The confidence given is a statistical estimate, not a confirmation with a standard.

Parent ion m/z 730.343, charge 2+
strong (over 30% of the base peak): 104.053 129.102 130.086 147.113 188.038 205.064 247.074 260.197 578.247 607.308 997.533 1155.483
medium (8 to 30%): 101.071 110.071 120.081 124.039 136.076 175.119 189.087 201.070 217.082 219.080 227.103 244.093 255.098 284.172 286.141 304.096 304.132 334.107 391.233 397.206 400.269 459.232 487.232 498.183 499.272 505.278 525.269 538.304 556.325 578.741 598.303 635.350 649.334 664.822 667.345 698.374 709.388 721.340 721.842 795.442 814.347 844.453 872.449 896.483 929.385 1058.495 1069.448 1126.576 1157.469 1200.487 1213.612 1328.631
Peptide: MDSETTKEFMIK 99%
Modifications: none
Precursor neutral mass: 1458.671 Da
Annotated peaks:
| m/z | ion |
|---|---|
| 104.053 | immonium M |
| 120.081 | immonium F |
| 129.102 | y1-H2O |
| 130.086 | y1-NH3 |
| 147.113 | y1 |
| 189.087 | internal-SE-CO |
| 217.082 | internal-SE |
| 219.080 | a2 |
| 247.074 | b2 |
| 260.197 | y2 |
| 334.107 | b3 |
| 391.233 | y3 |
| 499.272 | y8^2 |
| 538.304 | y4 |
| 598.303 | y10-H2O^2 |
| 607.308 | y10^2 |
| 649.334 | y5-H2O |
| 664.822 | y11^2 |
| 667.345 | y5 |
| 721.340 | precursor-H2O^2 |
| 721.842 | precursor-H2O^2+i |
| 795.442 | y6 |
| 896.483 | y7 |
| 997.533 | y8 |
| 1069.448 | b9 |
| 1126.576 | y9 |
| 1200.487 | b10 |
| 1213.612 | y10 |
| 1328.631 | y11 |

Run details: Taxon: Maribacter sp. MAR_2009_72. Sample details: strain: MAR_2009_72 (DSM 29384); material: cells; medium: HaHa_100V with 0.3 g/L casamino acids; treatment: galactose; dose: 2 g/L; time: harvest at OD600 0.25. Digestion: trypsin. Mass spectrometer: Q Exactive HF. Fragmentation method: HCD.